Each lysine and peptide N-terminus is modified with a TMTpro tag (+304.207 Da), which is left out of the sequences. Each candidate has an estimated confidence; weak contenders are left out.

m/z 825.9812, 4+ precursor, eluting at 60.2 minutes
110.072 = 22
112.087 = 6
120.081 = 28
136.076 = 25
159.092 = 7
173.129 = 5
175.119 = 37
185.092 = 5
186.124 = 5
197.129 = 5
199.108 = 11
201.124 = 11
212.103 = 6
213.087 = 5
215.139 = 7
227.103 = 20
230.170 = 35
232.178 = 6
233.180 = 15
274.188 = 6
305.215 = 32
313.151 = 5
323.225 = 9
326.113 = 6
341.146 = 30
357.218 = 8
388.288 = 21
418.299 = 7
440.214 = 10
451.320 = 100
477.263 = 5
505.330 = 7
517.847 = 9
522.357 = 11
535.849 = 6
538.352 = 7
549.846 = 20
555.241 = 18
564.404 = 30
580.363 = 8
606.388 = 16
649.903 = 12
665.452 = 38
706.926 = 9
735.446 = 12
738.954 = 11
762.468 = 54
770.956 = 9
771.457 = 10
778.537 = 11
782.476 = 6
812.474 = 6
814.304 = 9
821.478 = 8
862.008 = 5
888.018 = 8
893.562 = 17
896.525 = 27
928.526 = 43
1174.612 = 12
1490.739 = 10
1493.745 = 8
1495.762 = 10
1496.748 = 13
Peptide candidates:
* M[Oxidation]KTILSNQTVDIPENVDITLK - high, 99%
Chemical formula: C127[13C]21H253N29[15N]6O45S
Precursor error: +3.8 ppm
Explained intensity: 43%
From protein: Large ribosomal subunit protein uL6 (RPL9, P32969)
Precursor neutral mass: 3299.896 Da
Stretches of unproven order: M1-I4, V10-D11, I12-V16
Ions assigned: y1 451.320; y2 564.404; y3 665.452; y4 778.537; y5 893.562; b4++ 549.846; b5++ 606.388; b6++ 649.903; b7++ 706.926; b8++ 770.956; b9++ 821.478; b11++ 928.526; b9-H2O++ 812.474; b10-H2O++ 862.008; internal PEN 341.146; internal PENV 440.214; internal PENVD 555.241; tag ion 305.215; b8++ isotope 771.457

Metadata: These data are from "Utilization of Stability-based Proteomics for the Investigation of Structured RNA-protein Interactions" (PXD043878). The sample comes from Homo sapiens. Conditions of this sample: strain: LNCaP; material: nuclear lysate. Digestion enzyme: trypsin. The mass spectrometer used was Orbitrap Exploris 480, with HCD as the fragmentation method.